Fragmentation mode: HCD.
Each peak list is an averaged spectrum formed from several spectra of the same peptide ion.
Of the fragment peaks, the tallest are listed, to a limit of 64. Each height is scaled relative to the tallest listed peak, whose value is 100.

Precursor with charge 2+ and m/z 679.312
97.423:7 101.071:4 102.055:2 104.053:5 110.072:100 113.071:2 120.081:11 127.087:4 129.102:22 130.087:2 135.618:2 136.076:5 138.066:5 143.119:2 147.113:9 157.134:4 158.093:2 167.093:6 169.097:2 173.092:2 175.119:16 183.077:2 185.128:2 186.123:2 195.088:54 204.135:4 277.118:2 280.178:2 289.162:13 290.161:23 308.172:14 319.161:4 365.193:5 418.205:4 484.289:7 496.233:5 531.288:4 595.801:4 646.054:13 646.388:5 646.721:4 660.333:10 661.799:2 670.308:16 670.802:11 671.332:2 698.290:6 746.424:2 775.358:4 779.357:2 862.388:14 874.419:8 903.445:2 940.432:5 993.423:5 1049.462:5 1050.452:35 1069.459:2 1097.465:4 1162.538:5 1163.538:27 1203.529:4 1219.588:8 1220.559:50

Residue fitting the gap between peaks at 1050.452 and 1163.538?
The residue mass of leucine or isoleucine (L/I) is 113.084, which matches the gap of 113.086.

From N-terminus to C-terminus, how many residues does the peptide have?
Residues: 12.

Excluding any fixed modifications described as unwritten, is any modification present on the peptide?
Yes, it is modified: deamidation on Q8.

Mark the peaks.
175.119: y1, 289.162: y2, 418.205: y3, 531.288: y4, 660.333: y5, 775.358: y6, 862.388: y7, 993.423: y8, 1050.452: y9, 1163.538: y10, 1220.559: y11, 195.088: b2, 308.172: b3, 365.193: b4, 496.233: b5, 698.290: b7, 1069.459: b10, 158.093: y1-NH3, 1203.529: y11-NH3, 290.161: b3-H2O, 167.093: a2, 280.178: a3, 670.308: p-H2O^2+, 670.802: p-NH3^2+, 102.055: immonium E, 104.053: immonium M, 110.072: immonium H

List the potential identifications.
HGLGMSDQ(deam)IENR
Estimated confidence: high, 99%
Competing matches: none found

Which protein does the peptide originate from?
Argininosuccinate synthase (argG, P0A6E4), residues 271 to 282.

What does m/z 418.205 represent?
The ion y3 accounts for m/z 418.205: the last 3 residues (ENR), charge 1+.